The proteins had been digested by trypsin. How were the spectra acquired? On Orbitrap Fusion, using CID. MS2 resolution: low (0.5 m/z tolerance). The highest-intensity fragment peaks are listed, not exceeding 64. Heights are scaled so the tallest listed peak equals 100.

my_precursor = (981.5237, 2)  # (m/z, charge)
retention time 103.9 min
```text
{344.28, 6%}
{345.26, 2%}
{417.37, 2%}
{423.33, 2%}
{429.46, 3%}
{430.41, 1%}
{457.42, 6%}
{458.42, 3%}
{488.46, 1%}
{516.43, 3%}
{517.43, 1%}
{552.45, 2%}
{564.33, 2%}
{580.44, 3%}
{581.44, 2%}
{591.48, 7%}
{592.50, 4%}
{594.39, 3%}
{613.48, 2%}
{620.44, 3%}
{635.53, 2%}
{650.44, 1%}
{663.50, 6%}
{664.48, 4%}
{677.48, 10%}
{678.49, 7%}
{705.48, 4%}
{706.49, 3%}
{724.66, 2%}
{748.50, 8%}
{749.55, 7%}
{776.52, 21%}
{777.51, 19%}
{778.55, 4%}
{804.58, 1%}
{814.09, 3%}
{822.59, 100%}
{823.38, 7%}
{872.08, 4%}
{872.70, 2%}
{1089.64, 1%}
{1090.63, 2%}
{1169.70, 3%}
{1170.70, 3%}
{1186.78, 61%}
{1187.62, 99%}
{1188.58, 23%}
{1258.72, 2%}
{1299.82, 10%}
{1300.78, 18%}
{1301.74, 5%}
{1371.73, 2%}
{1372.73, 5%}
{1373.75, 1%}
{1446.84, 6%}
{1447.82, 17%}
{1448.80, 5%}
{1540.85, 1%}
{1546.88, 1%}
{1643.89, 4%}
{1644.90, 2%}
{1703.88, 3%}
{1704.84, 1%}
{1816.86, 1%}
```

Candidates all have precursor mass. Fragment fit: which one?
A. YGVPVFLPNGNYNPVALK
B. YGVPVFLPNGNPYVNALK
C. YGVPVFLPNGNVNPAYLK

Option C, YGVPVFLPNGNVNPAYLK. Count of matched b and y ions: 12 for A, 11 for B and 15 for C.

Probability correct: 99%
Annotated peaks:
mz,ion
417.37,b4
423.33,y3
516.43,b5
517.43,b5 13C
591.48,y5
635.53,a6
663.50,b6
705.48,y6
748.50,a7
776.52,b7
804.58,y7
1169.70,y11-NH3
1186.78,y11
1299.82,y12
1446.84,y13